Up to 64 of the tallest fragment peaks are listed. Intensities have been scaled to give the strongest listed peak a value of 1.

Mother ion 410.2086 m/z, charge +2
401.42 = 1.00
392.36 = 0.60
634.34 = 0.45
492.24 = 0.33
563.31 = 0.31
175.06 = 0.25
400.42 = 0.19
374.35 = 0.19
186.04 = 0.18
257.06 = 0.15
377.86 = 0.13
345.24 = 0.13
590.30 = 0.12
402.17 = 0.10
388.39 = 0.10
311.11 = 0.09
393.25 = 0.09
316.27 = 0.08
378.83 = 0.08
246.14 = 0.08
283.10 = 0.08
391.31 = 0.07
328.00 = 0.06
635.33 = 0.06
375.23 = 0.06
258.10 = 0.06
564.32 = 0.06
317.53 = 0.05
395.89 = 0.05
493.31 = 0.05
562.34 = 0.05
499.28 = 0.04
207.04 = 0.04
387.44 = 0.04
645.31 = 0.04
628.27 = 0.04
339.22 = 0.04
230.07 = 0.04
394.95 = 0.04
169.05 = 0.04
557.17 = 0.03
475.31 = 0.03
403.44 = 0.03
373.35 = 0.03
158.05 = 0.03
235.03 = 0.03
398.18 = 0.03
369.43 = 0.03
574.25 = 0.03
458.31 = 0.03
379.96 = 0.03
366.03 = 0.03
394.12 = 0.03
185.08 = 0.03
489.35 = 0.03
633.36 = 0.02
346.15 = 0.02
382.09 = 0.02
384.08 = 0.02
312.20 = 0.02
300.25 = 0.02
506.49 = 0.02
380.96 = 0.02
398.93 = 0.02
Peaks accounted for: b2-NH3 169.05; y1 175.06; b2 186.04; y2 246.14; b3 257.06; b4-NH3 311.11; y3 345.24; precursor-H2O 2+ 401.42; y4 492.24; y4 iso1 493.31; y5 563.31; y5 iso1 564.32; b6 574.25; b7-NH3 628.27; y6 634.34; y6 iso1 635.33; b7 645.31
Peptide candidates:
1. ANAAM(ox)VAR | 99%
Theoretical neutral mass: 818.4069 Da | Share of listed intensity explained: 52% | Bonds covered: 6 of 7 | Species: Mycobacterium tuberculosis | Residues the ladder does not order: A1-N2

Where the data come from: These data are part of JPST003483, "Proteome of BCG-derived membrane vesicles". Derived from Mycobacterium tuberculosis variant bovis BCG. The sample: strain: BCG; material: membrane vesicles; extract: SDS-PAGE in-gel tryptic digest. Proteins were digested with trypsin. Mass spectrometer used: LTQ Orbitrap Velos Pro. Fragment tolerance: 0.5 m/z.